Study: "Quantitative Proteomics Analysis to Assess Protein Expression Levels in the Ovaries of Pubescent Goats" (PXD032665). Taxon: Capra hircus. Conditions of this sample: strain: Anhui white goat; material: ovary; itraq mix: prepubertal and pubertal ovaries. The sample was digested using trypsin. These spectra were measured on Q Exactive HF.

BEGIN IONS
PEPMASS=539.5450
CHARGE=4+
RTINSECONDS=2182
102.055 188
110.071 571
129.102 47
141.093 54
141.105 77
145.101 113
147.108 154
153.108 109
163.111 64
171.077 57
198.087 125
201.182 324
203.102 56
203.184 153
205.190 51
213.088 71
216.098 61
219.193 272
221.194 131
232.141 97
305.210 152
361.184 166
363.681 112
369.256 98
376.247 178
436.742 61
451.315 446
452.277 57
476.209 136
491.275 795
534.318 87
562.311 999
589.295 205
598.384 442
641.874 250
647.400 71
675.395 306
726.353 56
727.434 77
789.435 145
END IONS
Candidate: (itraq8)-K(itraq8)TSLEDFHLDEGR [99%]
Elemental formula: C80[13C]14H151N25[15N]2O30
Share of listed intensity explained: 25%
Order taken from the database: T2-D6, G12-R13
Explained peaks:
m/z 102.055: imm. E
m/z 110.071: imm. H
m/z 232.141: y2
m/z 361.184: y3
m/z 363.681: y6^2+
m/z 369.256: b1^2+
m/z 476.209: y4
m/z 589.295: y5
m/z 641.874: b6^2+
m/z 726.353: y6